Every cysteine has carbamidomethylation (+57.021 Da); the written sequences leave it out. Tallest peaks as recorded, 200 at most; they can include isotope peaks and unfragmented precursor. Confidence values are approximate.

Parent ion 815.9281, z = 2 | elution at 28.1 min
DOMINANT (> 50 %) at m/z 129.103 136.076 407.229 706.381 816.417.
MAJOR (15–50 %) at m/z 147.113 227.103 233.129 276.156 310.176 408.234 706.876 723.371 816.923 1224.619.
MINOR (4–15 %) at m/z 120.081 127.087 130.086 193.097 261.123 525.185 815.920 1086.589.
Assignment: KGPPDADGPLYLPYK
Assignment confidence: 90%
Formula: C77H115N17O22
Theoretical neutral mass: 1629.8403 Da
Explained intensity: 61%
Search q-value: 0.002
From protein: Isoform 2 of Ribosome-binding protein 1 (RRBP1, Q9P2E9-3)
Location: 204-218
Taxon: Homo sapiens
Measured neutral mass: 1629.842 Da
Order not fixed by the main ion series: K1-G2, P3-L12
Fragment assignments: y3 (407.229), y1-H2O (129.103), imm. Y (136.076), y1 (147.113), b12 (1224.619), PY-CO internal (233.129), y3 isotope (408.234), y2 (310.176), y13++ (723.371), y1-NH3 (130.086), PY internal (261.123)

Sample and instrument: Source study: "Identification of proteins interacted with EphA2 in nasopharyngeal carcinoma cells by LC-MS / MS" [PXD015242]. Organism: Homo sapiens. The sample: strain: 5-8F nasopharyngeal carcinoma cell line; material: cell lysate; health: nasopharyngeal carcinoma; extract: anti-EphA2 co-immunoprecipitate, SDS-PAGE in-gel tryptic digest. Peptides were produced with trypsin as the protease. Instrument: Q Exactive (fragmentation by HCD).